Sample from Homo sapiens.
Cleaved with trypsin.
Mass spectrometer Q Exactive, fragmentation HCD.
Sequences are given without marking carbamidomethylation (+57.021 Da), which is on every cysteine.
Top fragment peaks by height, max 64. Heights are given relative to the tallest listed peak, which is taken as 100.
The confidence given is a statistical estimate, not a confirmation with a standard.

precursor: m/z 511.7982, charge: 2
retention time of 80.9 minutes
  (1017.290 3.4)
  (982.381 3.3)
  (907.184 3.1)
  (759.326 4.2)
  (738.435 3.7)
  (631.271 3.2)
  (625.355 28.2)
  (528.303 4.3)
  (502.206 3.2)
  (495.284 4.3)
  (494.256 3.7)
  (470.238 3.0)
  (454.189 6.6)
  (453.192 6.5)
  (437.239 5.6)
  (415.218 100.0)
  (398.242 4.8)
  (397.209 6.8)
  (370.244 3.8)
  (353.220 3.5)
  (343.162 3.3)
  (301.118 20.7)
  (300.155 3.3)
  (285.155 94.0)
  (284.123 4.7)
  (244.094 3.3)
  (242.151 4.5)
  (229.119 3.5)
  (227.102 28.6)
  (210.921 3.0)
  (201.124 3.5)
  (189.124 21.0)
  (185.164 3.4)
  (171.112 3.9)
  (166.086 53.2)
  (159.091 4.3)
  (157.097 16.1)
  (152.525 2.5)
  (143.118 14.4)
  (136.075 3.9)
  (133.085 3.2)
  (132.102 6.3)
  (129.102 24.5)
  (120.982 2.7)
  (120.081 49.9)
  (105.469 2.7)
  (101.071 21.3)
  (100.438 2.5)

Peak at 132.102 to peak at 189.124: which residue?
Subtraction gives 57.022, which matches the residue mass of glycine (G) (57.021).

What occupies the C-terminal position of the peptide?
Leucine or isoleucine (L/I).

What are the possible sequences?
GVQIPLPEGI
Confidence: 0.99

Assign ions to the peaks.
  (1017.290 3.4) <?>
  (982.381 3.3) <?>
  (907.184 3.1) <?>
  (759.326 4.2) <?>
  (738.435 3.7) <y7+>
  (631.271 3.2) <?>
  (625.355 28.2) <y6+>
  (528.303 4.3) <y5+>
  (502.206 3.2) <?>
  (495.284 4.3) <?>
  (494.256 3.7) <?>
  (470.238 3.0) <?>
  (454.189 6.6) <?>
  (453.192 6.5) <?>
  (437.239 5.6) <PLPE internal>
  (415.218 100.0) <y4+>
  (398.242 4.8) <b4+>
  (397.209 6.8) <y4-H2O+>
  (370.244 3.8) <a4+>
  (353.220 3.5) <?>
  (343.162 3.3) <?>
  (301.118 20.7) <?>
  (300.155 3.3) <y3-H2O+>
  (285.155 94.0) <b3+>
  (284.123 4.7) <PEG internal>
  (244.094 3.3) <?>
  (242.151 4.5) <QI internal>
  (229.119 3.5) <?>
  (227.102 28.6) <PE internal>
  (210.921 3.0) <?>
  (201.124 3.5) <?>
  (189.124 21.0) <y2+>
  (185.164 3.4) <?>
  (171.112 3.9) <y2-H2O+>
  (166.086 53.2) <?>
  (159.091 4.3) <?>
  (157.097 16.1) <b2+>
  (152.525 2.5) <?>
  (143.118 14.4) <?>
  (136.075 3.9) <?>
  (133.085 3.2) <?>
  (132.102 6.3) <y1+>
  (129.102 24.5) <a2+>
  (120.982 2.7) <?>
  (120.081 49.9) <?>
  (105.469 2.7) <?>
  (101.071 21.3) <immonium Q>
  (100.438 2.5) <?>